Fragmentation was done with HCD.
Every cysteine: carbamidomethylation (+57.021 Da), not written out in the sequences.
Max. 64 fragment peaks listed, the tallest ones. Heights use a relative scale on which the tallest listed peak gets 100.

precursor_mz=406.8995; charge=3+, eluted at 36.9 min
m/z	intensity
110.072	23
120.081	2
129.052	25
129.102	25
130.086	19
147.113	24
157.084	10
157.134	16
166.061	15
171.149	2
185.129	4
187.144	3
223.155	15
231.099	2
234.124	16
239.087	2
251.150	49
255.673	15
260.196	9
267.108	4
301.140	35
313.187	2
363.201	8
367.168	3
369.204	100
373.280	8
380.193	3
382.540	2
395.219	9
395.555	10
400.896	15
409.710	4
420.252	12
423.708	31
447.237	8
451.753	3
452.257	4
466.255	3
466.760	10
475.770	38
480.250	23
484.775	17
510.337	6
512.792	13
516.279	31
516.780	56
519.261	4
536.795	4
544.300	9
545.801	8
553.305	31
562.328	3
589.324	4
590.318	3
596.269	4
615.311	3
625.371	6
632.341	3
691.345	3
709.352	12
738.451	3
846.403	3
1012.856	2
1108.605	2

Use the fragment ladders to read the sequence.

Converting the precursor at m/z 406.8995 (3+) to neutral mass gives 1217.677 Da.

With water plus a proton (19.018) as the starting point, the y ladder from the C-terminus reads:
y1 147.113: +128.095 = K
y2 260.196: +113.083 = L/I
y3 373.280: +113.084 = L/I
y4 510.337: +137.057 = H
y5 625.371: +115.034 = D
y6 738.451: +113.080 = L/I
From: last y ion; to: whole peptide (MH+); difference: 480.23 = an unresolved gap

b ions, from the N-terminus, starting at a proton (1.007):
b2 251.150: +250.143 = a gap (could be H + L/I, in either order)
b3 380.193: +129.043 = E
b(n) 709.352: +329.159 = an unresolved gap
b(n) 846.403: +137.051 = H
Whole peptide (MH+, less water) minus the last b ion: 354.27 = an unresolved gap

Given the precursor mass, the b ion at 380.193 and the y ion at 738.451 break bonds that are 101.05 apart: T

Together the steps give {250.143}ETLDHLLK, with each open stretch written as its mass. Read L as L or I.

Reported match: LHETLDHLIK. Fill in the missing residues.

The gap of 250.143 is LH, calculated 250.143.
Whole peptide: calculated 1217.677 Da, measured 1217.677.

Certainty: 0.99
Peaks accounted for:
  110.072 imm H
  129.102 y1-H2O
  130.086 y1-NH3
  147.113 y1
  187.144 y3(2+)
  223.155 a2
  231.099 internal ET
  251.150 b2
  255.673 y4(2+)
  260.196 y2
  267.108 internal HE
  313.187 y5(2+)
  369.204 y9(3+)
  373.280 y3
  380.193 b3
  400.896 prec-H2O(3+)
  420.252 y7(2+)
  423.708 b7(2+)
  475.770 y8-H2O(2+)
  480.250 b8(2+)
  484.775 y8(2+)
  510.337 y4
  536.795 b9(2+)
  544.300 y9-H2O(2+)
  553.305 y9(2+)
  625.371 y5
  691.345 b6-H2O
  709.352 b6
  738.451 y6
  846.403 b7